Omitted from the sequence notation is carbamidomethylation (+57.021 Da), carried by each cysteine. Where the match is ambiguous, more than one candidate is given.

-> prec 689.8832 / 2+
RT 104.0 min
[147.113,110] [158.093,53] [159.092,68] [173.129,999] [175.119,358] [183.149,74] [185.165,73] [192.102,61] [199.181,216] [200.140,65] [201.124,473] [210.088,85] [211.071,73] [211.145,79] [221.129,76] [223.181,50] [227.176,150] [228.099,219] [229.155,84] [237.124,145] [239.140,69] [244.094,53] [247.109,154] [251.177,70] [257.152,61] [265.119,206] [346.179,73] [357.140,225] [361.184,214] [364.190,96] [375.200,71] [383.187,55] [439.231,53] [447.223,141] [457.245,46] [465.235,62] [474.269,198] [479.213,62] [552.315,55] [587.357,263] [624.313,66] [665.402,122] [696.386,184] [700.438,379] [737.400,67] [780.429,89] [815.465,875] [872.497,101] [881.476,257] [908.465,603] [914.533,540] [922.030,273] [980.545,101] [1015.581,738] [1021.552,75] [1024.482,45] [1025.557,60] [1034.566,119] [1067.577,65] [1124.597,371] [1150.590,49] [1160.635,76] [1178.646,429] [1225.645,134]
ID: SLYTVDIILGER [0.99]
Calculated monoisotopic mass: 1377.7504 Da
Intensity explained: 60%
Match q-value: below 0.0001
Source protein: Vitellogenin domain-containing protein (101743290, A0A8R2M810)
Species: Bombyx mori
Precursor neutral mass: 1377.752 Da
Order taken from the database: S1-L2, G10-E11
Fragment annotation: [(173.129, "a2"), (815.465, "y7"), (1015.581, "y9"), (914.533, "y8"), (201.124, "b2"), (1178.646, "y10"), (700.438, "y6"), (175.119, "y1"), (587.357, "y5"), (199.181, "internal II-CO"), (361.184, "y3"), (265.119, "internal YT"), (474.269, "y4"), (247.109, "internal YT-H2O"), (227.176, "internal II"), (237.124, "internal YT-CO"), (447.223, "b4-H2O"), (364.190, "b3"), (1160.635, "y10-H2O"), (346.179, "b3-H2O"), (465.235, "b4"), (479.213, "internal YTVD"), (158.093, "y1-NH3"), (457.245, "y4-NH3")]

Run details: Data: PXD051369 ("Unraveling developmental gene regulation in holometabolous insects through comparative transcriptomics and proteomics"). Material from Bombyx mori was analysed. Recorded for this sample: material: whole animal; time: pupa, day 3 post-pupation; stage: pupa. Protein cleavage by trypsin. How were the spectra acquired? On Orbitrap Exploris 480, using HCD.